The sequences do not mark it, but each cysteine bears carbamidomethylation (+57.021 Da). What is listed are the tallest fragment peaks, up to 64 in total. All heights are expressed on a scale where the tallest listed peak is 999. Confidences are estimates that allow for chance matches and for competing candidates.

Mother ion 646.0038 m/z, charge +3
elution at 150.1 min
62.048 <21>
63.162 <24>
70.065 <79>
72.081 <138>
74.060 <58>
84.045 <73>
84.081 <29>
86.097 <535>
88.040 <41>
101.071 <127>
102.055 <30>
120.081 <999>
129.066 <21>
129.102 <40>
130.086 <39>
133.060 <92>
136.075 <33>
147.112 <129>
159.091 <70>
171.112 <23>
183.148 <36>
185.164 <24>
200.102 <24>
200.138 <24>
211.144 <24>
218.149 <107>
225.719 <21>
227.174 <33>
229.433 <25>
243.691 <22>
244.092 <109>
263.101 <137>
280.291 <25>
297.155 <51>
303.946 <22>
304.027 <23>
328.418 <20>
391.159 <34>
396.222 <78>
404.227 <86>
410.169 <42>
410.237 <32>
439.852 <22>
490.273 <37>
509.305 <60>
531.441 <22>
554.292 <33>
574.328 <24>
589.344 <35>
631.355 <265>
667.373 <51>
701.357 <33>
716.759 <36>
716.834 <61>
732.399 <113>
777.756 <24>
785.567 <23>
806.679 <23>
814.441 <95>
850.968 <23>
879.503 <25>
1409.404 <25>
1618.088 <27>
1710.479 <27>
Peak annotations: {"147.112": "y1", "74.060": "y1^2", "218.149": "y2", "404.227": "y3", "574.328": "y5", "631.355": "y6", "732.399": "y7", "211.144": "b2", "410.237": "b4", "509.305": "b5", "667.373": "b7", "814.441": "b8", "129.102": "y1-18", "130.086": "y1-17", "200.138": "y2-18", "183.148": "a2", "171.112": "internal GL", "200.102": "internal AQ", "244.092": "internal DQ", "263.101": "internal FD", "297.155": "internal PAQ", "391.159": "internal FDQ", "396.222": "internal PAQV", "410.169": "internal FFD", "554.292": "internal PAQVSA", "70.065": "immonium P", "72.081": "immonium V", "84.045": "immonium Q-17", "84.081": "immonium K-17", "86.097": "immonium L/I", "88.040": "immonium D", "101.071": "immonium Q", "120.081": "immonium F", "159.091": "immonium W"}
Sequences that fit:
#1 LPAQVSAFFDQTGGLWAK - 0.99
PTMs: none
Explained intensity: 81%
Cleavages seen: 11 of 17
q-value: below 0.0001
Species: Cryptococcus neoformans
Neutral mass: 1934.990 Da
Order not fixed by the main ion series: L1-P2, A3-Q4, S6-A7, F9-Q11, G14-L15

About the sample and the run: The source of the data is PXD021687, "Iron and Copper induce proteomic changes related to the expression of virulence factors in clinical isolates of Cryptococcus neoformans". The biological source of the sample is Cryptococcus neoformans VNI. Conditions of this sample: strain: clinical isolate 2807 (VNI); material: cytoplasmic protein extract of yeast cells; medium: minimal medium. Enzymatic digestion was performed using trypsin. Data acquired on Q Exactive HF.